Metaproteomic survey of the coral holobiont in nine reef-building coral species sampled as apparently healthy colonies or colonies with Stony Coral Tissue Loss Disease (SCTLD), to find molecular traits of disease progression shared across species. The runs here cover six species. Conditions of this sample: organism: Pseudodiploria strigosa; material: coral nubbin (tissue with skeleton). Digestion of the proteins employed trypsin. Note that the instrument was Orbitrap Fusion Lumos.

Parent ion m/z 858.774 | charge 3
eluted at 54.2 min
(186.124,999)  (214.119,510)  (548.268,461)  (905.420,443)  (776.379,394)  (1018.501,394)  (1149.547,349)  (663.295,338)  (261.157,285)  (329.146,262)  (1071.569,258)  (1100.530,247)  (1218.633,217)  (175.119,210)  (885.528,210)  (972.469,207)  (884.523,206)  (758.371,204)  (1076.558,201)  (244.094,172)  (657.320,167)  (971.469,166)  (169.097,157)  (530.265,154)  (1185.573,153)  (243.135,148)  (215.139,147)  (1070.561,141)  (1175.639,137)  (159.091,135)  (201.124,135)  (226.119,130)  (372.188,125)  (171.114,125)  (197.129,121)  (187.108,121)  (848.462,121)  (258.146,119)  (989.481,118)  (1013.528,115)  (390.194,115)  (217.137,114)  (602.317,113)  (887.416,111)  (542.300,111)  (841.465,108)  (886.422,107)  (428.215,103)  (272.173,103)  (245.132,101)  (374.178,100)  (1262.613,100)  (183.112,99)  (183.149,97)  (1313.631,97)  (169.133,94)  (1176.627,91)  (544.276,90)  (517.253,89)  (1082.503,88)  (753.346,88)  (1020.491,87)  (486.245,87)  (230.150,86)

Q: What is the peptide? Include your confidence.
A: GISVVEQEKLDNLMLELDGTENK
Posterior probability: 99%

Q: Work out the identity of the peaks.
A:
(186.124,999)[?]  (214.119,510)[?]  (548.268,461)[y(5)]  (905.420,443)[y(8)]  (776.379,394)[y(7)]  (1018.501,394)[y(9)]  (1149.547,349)[y(10)]  (663.295,338)[y(6)]  (261.157,285)[y(2)]  (329.146,262)[?]  (1071.569,258)[?]  (1100.530,247)[y(19)-H2O++]  (1218.633,217)[?]  (175.119,210)[?]  (885.528,210)[?]  (972.469,207)[?]  (884.523,206)[?]  (758.371,204)[y(7)-H2O]  (1076.558,201)[?]  (244.094,172)[?]  (657.320,167)[?]  (971.469,166)[?]  (169.097,157)[?]  (530.265,154)[y(5)-H2O]  (1185.573,153)[?]  (243.135,148)[?]  (215.139,147)[?]  (1070.561,141)[?]  (1175.639,137)[?]  (159.091,135)[?]  (201.124,135)[?]  (226.119,130)[?]  (372.188,125)[y(3)-H2O]  (171.114,125)[b(2)]  (197.129,121)[?]  (187.108,121)[?]  (848.462,121)[?]  (258.146,119)[b(3)]  (989.481,118)[?]  (1013.528,115)[?]  (390.194,115)[y(3)]  (217.137,114)[?]  (602.317,113)[?]  (887.416,111)[y(8)-H2O]  (542.300,111)[b(10)++]  (841.465,108)[?]  (886.422,107)[?]  (428.215,103)[?]  (272.173,103)[?]  (245.132,101)[?]  (374.178,100)[int MLE]  (1262.613,100)[y(11)]  (183.112,99)[?]  (183.149,97)[?]  (1313.631,97)[?]  (169.133,94)[?]  (1176.627,91)[?]  (544.276,90)[?]  (517.253,89)[?]  (1082.503,88)[?]  (753.346,88)[?]  (1020.491,87)[?]  (486.245,87)[?]  (230.150,86)[a(3)]